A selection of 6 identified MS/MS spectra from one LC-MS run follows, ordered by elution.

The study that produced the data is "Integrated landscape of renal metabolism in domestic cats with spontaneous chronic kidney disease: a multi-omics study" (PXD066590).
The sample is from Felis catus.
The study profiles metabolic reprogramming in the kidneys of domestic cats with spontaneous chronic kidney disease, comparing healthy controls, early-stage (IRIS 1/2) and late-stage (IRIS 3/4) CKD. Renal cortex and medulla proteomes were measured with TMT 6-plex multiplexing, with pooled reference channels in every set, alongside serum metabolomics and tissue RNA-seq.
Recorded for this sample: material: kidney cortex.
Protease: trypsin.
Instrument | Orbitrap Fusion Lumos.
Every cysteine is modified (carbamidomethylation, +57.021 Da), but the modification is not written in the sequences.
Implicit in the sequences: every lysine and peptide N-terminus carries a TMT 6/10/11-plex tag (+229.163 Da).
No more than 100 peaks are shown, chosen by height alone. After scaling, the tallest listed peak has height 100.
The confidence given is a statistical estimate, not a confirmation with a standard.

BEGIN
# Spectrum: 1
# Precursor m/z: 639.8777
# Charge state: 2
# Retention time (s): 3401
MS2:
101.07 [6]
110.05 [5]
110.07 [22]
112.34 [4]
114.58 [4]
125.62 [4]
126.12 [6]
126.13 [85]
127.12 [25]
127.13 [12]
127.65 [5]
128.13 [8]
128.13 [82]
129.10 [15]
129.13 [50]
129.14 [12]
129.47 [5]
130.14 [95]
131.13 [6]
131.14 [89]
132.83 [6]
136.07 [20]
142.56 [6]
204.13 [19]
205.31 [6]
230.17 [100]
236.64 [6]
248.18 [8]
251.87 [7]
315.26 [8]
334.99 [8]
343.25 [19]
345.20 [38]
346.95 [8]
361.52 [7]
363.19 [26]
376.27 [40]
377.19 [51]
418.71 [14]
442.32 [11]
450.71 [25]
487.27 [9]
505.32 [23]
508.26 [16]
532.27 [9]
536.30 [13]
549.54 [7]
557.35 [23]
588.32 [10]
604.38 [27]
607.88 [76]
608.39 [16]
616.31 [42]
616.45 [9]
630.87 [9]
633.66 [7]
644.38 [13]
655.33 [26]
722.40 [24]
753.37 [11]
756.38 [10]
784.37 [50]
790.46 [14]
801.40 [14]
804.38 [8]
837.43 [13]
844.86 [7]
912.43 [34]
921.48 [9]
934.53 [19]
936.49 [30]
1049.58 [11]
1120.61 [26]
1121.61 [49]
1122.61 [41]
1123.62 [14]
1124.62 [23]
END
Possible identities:
1. LVDSVCK, 99%
PTMs: only the fixed ones | Elemental formula: C50[13C]8H101N11[15N]2O16S | Precursor mass error: -0.8 ppm | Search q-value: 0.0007
Matched peaks: [(126.12, "tag reporter"), (126.13, "tag reporter"), (127.12, "tag reporter"), (127.13, "tag reporter"), (128.13, "tag reporter"), (128.13, "tag reporter"), (129.13, "tag reporter"), (129.14, "tag reporter"), (130.14, "tag reporter"), (131.13, "tag reporter"), (131.14, "tag reporter"), (230.17, "tag ion"), (315.26, "a1"), (343.25, "b1"), (376.27, "y1"), (442.32, "b2"), (536.30, "y2"), (557.35, "b3"), (630.87, "precursor-H2O 2+"), (644.38, "b4"), (722.40, "y4"), (837.43, "y5"), (936.49, "y6")]

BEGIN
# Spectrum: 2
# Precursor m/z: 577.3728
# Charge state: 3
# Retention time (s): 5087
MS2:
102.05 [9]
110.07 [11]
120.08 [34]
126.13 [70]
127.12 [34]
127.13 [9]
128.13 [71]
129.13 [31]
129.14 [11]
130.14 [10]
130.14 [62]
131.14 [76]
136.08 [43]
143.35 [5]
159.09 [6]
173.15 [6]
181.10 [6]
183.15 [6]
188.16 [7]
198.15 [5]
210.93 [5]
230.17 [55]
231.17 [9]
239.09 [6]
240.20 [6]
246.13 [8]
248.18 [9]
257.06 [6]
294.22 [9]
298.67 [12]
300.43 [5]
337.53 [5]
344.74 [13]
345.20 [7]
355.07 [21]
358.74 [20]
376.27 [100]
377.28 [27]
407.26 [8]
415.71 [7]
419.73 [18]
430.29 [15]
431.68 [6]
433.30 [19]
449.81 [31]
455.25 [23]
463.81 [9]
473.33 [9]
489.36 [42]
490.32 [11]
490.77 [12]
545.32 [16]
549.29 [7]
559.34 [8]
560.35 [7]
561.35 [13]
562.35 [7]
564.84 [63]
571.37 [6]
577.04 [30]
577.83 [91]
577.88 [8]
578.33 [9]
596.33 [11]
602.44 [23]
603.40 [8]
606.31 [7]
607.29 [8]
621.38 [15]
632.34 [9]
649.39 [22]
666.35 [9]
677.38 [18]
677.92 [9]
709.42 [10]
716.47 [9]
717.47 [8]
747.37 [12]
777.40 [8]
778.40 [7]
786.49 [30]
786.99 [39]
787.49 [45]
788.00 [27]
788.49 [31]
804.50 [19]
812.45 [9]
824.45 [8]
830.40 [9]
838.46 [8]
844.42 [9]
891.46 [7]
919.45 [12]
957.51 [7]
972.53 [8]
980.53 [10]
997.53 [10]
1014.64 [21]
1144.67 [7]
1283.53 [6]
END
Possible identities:
1. KEPISDILK, 99%
PTMs: only the fixed ones | Elemental formula: C71[13C]12H143N14[15N]3O21 | Precursor mass error: +0.4 ppm | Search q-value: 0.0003
Matched peaks: [(102.05, "imm E"), (126.13, "tag reporter"), (127.12, "tag reporter"), (127.13, "tag reporter"), (128.13, "tag reporter"), (129.13, "tag reporter"), (129.14, "tag reporter"), (130.14, "tag reporter"), (130.14, "tag reporter"), (131.14, "tag reporter"), (230.17, "tag ion"), (231.17, "tag ion isotope"), (294.22, "b1 2+"), (358.74, "b2 2+"), (376.27, "y1"), (377.28, "y1 isotope"), (407.26, "b3 2+"), (463.81, "b4 2+"), (489.36, "y2"), (564.84, "b6 2+"), (571.37, "precursor-H2O 3+"), (602.44, "y3"), (621.38, "b7 2+"), (677.92, "b8 2+"), (716.47, "b2"), (786.49, "y5-H2O"), (804.50, "y5"), (1014.64, "y7")]

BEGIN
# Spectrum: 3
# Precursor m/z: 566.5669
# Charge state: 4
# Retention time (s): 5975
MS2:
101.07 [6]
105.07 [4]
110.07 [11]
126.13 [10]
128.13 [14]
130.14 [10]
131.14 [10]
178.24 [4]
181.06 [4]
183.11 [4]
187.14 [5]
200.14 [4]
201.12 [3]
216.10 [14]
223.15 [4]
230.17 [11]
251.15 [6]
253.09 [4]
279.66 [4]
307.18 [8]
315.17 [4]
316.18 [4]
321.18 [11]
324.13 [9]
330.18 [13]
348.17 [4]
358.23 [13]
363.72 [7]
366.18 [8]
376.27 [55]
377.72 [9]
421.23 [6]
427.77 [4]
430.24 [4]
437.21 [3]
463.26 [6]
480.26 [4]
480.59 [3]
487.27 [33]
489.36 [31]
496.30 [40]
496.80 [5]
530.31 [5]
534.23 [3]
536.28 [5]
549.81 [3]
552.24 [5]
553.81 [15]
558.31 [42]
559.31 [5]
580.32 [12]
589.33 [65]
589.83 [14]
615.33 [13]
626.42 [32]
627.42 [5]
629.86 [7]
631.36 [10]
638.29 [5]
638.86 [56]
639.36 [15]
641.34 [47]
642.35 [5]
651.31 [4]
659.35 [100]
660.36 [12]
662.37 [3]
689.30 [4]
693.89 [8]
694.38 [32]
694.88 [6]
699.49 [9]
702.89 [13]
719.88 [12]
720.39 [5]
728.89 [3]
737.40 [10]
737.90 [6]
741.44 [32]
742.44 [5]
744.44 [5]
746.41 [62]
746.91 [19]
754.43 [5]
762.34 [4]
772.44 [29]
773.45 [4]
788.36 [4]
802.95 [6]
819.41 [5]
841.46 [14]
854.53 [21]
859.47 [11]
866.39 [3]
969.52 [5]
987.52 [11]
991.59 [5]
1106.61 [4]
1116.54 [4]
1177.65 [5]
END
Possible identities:
1. QEATLSQVADHLDHIK, 99%
PTMs: only the fixed ones | Elemental formula: C93[13C]8H165N25[15N]2O31 | Precursor mass error: +0.5 ppm | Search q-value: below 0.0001
Matched peaks: [(101.07, "imm Q"), (110.07, "imm H"), (126.13, "tag reporter"), (128.13, "tag reporter"), (130.14, "tag reporter"), (131.14, "tag reporter"), (183.11, "internal LS-H2O"), (201.12, "internal LS"), (216.10, "internal SQ"), (223.15, "internal HL-CO"), (230.17, "tag ion"), (251.15, "internal HL"), (253.09, "internal DH"), (315.17, "internal SQV"), (324.13, "internal ADH"), (358.23, "b1"), (366.18, "internal DHL"), (376.27, "y1"), (427.77, "y5 2+"), (437.21, "internal ADHL"), (487.27, "b2"), (489.36, "y2"), (496.30, "y6 2+"), (496.80, "y6 2+ isotope"), (530.31, "a3"), (553.81, "y7 2+"), (558.31, "b3"), (559.31, "b3 isotope"), (580.32, "y8-H2O 2+"), (589.33, "y8 2+"), (589.83, "y8 2+ isotope"), (626.42, "y3"), (627.42, "y3 isotope"), (629.86, "y9-H2O 2+"), (631.36, "a4"), (638.86, "y9 2+"), (639.36, "y9 2+ isotope"), (641.34, "b4-H2O"), (642.35, "b4-H2O isotope"), (659.35, "b4"), (660.36, "b4 isotope"), (693.89, "y10-H2O 2+"), (694.38, "y10-NH3 2+"), (694.88, "y10-NH3 2+ isotope"), (702.89, "y10 2+"), (737.40, "y11-H2O 2+"), (737.90, "y11-H2O 2+ isotope"), (741.44, "y4"), (742.44, "y4 isotope"), (744.44, "a5"), (746.41, "y11 2+"), (746.91, "y11 2+ isotope"), (754.43, "b5-H2O"), (772.44, "b5"), (773.45, "b5 isotope"), (802.95, "y12 2+"), (819.41, "b13 2+"), (841.46, "b6-H2O"), (854.53, "y5"), (859.47, "b6"), (969.52, "b7-H2O"), (987.52, "b7"), (991.59, "y6"), (1106.61, "y7"), (1177.65, "y8")]

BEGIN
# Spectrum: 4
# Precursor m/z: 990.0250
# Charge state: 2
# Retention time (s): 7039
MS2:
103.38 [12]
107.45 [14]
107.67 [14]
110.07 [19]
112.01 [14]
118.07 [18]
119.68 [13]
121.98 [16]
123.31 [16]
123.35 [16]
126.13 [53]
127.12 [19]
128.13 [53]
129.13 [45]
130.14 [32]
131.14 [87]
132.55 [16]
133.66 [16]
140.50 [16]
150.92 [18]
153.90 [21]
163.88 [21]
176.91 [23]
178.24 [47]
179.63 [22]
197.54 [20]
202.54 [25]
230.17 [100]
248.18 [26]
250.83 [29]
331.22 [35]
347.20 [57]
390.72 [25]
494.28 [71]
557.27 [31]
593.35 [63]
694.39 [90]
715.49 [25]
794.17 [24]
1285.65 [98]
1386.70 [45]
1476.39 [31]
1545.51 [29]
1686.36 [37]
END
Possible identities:
1. TYVTPPGTGFLPGDTAR, 90%
PTMs: only the fixed ones | Elemental formula: C87[13C]4H140N21[15N]O27 | Precursor mass error: -0.4 ppm | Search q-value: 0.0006
Matched peaks: [(126.13, "tag reporter"), (127.12, "tag reporter"), (128.13, "tag reporter"), (129.13, "tag reporter"), (130.14, "tag reporter"), (131.14, "tag reporter"), (230.17, "tag ion"), (331.22, "b1"), (347.20, "y3"), (494.28, "b2"), (557.27, "internal PPGTGF"), (593.35, "b3"), (694.39, "b4"), (1285.65, "y13"), (1386.70, "y14")]

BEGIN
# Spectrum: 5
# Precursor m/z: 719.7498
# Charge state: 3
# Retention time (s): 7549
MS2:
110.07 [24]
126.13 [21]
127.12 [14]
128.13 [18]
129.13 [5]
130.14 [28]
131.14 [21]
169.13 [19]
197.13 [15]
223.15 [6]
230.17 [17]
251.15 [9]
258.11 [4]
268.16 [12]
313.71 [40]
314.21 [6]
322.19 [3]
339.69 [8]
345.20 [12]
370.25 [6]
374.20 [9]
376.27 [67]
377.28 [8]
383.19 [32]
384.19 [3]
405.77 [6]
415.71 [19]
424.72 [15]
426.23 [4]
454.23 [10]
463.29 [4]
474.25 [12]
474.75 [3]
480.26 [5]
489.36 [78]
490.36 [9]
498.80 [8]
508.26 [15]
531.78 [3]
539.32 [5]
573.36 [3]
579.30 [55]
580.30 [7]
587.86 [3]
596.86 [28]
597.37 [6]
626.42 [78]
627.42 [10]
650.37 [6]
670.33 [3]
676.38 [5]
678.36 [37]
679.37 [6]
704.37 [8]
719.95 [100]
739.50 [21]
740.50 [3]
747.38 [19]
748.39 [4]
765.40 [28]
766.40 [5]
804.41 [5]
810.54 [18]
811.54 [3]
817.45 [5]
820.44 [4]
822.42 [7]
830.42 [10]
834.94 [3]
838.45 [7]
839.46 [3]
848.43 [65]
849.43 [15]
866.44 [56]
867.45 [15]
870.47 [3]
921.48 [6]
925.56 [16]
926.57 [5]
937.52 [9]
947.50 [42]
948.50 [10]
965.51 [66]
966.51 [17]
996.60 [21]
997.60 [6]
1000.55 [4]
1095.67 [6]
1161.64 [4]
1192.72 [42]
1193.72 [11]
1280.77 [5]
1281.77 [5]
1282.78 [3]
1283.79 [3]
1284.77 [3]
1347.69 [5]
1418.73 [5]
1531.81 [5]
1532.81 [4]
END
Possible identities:
1. DYAVSTVPVADALHLK, 99%
PTMs: only the fixed ones | Elemental formula: C93[13C]8H163N21[15N]2O28 | Precursor mass error: +1.3 ppm | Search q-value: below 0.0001
Matched peaks: [(110.07, "imm H"), (126.13, "tag reporter"), (127.12, "tag reporter"), (128.13, "tag reporter"), (129.13, "tag reporter"), (130.14, "tag reporter"), (131.14, "tag reporter"), (169.13, "internal VP-CO"), (197.13, "internal VP"), (223.15, "internal LH-CO"), (230.17, "tag ion"), (251.15, "internal LH"), (258.11, "internal ADA"), (268.16, "internal PVA"), (313.71, "y3 2+"), (314.21, "y3 2+ isotope"), (322.19, "internal ALH"), (345.20, "b1"), (370.25, "y4 2+"), (376.27, "y1"), (377.28, "y1 isotope"), (383.19, "internal PVAD"), (384.19, "internal PVAD isotope"), (405.77, "y5 2+"), (454.23, "internal PVADA"), (463.29, "y6 2+"), (480.26, "a2"), (489.36, "y2"), (490.36, "y2 isotope"), (498.80, "y7 2+"), (508.26, "b2"), (579.30, "b3"), (580.30, "b3 isotope"), (587.86, "y9-H2O 2+"), (596.86, "y9 2+"), (597.37, "y9 2+ isotope"), (626.42, "y3"), (627.42, "y3 isotope"), (650.37, "a4"), (678.36, "b4"), (679.37, "b4 isotope"), (739.50, "y4"), (740.50, "y4 isotope"), (747.38, "b5-H2O"), (748.39, "b5-H2O isotope"), (765.40, "b5"), (766.40, "b5 isotope"), (810.54, "y5"), (811.54, "y5 isotope"), (834.94, "b14 2+"), (838.45, "a6"), (839.46, "a6 isotope"), (848.43, "b6-H2O"), (849.43, "b6-H2O isotope"), (866.44, "b6"), (867.45, "b6 isotope"), (925.56, "y6"), (926.57, "y6 isotope"), (937.52, "a7"), (947.50, "b7-H2O"), (948.50, "b7-H2O isotope"), (965.51, "b7"), (966.51, "b7 isotope"), (996.60, "y7"), (997.60, "y7 isotope"), (1095.67, "y8"), (1161.64, "b9"), (1192.72, "y9"), (1193.72, "y9 isotope"), (1347.69, "b11"), (1418.73, "b12"), (1531.81, "b13"), (1532.81, "b13 isotope")]

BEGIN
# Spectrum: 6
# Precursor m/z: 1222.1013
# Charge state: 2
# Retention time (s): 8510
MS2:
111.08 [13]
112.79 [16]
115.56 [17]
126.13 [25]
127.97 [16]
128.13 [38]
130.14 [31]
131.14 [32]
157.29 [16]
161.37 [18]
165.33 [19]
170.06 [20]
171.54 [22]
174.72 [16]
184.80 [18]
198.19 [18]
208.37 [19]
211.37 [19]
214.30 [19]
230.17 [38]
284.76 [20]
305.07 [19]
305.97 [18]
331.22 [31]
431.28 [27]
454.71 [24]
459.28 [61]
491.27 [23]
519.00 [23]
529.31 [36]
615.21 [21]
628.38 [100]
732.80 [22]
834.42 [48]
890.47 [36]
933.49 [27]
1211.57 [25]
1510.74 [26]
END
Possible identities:
1. TQPYDVYDQVDFDVPIGSR, 90%
PTMs: only the fixed ones | Elemental formula: C107[13C]4H164N25[15N]O36 | Precursor mass error: -1.0 ppm | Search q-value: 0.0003
Matched peaks: [(126.13, "tag reporter"), (128.13, "tag reporter"), (130.14, "tag reporter"), (131.14, "tag reporter"), (230.17, "tag ion"), (331.22, "b1"), (431.28, "a2"), (459.28, "b2"), (529.31, "y5"), (628.38, "y6"), (834.42, "b5"), (890.47, "y8"), (933.49, "b6"), (1211.57, "b8")]